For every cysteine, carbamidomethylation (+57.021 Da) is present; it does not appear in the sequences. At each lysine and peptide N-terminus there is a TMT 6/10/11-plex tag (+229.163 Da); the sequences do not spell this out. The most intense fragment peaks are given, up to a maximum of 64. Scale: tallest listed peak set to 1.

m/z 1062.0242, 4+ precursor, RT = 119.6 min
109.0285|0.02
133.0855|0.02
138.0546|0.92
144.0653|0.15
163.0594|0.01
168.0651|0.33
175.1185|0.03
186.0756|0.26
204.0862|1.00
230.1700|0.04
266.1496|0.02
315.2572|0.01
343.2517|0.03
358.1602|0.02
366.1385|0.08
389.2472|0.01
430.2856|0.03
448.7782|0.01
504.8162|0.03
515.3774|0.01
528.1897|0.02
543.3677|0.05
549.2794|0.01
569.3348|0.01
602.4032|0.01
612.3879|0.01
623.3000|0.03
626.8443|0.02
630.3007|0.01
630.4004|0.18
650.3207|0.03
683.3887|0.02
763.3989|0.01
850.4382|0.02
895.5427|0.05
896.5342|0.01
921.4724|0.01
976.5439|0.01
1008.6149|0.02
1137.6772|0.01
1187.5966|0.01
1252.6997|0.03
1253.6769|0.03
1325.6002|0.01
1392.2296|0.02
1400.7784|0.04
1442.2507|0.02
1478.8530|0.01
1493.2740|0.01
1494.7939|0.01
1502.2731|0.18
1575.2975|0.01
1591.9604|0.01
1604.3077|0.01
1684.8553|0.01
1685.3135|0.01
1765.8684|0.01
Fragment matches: 138.0546 HexNAc fragment oxonium, 144.0653 HexNAc fragment oxonium, 168.0651 HexNAc-2H2O oxonium, 175.1185 y(1), 186.0756 HexNAc-H2O oxonium, 204.0862 HexNAc oxonium, 230.1700 intact tag, 266.1496 internal PPA, 315.2572 a(1), 343.2517 b(1), 358.1602 internal IED, 366.1385 HexHexNAc oxonium, 389.2472 y(3), 430.2856 b(2), 515.3774 a(3), 528.1897 Hex2HexNAc oxonium, 543.3677 b(3), 549.2794 y(4), 602.4032 a(4), 612.3879 b(4)-H2O, 623.3000 internal PPAIED, 630.4004 b(4), 650.3207 y(5), 763.3989 y(6), 850.4382 y(7), 895.5427 b(7), 921.4724 y(8), 1008.6149 b(8), 1137.6772 b(9), 1252.6997 b(10), 1400.7784 Y0 2+, 1478.8530 b(12), 1591.9604 b(13), 1684.8553 Y3 2+, 1765.8684 Y4 2+
Putative peptide: LSLSPPAIEDLLLSSNASLTCTLR carrying about 1445 Da of N-glycan of unsettled composition (90%)
Precursor neutral mass: 4244.068 Da

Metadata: Taxon: Equus caballus. Proteins were subjected to digestion with trypsin. MS/MS acquired on Q Exactive Plus.